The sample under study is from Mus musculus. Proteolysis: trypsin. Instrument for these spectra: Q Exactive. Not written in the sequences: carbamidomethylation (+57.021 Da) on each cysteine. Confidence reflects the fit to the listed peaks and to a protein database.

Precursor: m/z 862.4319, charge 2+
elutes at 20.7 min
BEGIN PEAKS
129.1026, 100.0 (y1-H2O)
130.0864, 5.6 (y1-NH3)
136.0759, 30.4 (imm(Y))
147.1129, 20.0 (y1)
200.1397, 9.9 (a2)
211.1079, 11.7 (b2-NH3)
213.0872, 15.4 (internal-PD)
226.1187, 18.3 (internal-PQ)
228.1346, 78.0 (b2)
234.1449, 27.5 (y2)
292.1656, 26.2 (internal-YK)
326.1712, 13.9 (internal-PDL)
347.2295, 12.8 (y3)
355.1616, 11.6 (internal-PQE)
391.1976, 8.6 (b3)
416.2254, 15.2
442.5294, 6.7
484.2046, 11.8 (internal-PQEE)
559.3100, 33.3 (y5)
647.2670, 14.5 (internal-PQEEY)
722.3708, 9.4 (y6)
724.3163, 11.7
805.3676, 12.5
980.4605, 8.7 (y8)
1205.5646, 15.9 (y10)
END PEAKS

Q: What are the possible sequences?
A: LNYKPQEEYPDLSK
Posterior probability: 0.99